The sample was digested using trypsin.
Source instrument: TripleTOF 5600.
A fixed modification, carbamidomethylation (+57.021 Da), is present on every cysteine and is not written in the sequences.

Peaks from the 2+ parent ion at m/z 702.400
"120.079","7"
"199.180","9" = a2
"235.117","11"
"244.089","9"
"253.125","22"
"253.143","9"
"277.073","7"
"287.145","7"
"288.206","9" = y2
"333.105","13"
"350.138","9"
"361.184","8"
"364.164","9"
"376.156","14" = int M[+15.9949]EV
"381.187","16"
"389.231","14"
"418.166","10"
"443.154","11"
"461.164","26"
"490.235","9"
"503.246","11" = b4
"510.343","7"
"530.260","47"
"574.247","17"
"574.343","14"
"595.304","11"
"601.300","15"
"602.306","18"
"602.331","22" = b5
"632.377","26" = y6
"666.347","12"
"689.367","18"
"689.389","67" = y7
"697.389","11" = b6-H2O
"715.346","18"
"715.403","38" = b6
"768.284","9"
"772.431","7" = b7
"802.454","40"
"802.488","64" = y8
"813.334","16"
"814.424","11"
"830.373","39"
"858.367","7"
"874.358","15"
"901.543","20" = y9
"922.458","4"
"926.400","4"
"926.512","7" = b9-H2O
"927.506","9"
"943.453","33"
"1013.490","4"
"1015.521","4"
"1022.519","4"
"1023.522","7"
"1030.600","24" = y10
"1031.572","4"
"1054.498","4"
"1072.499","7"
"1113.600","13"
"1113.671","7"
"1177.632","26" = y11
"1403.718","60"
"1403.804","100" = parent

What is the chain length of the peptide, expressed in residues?
A total of 13 residues.

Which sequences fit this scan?
LLM[+15.9949]EVLGTAATLR [99%]

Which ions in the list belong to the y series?
y2, y6, y7, y8, y9, y10 and y11.

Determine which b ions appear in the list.
b4, b5, b6 and b7.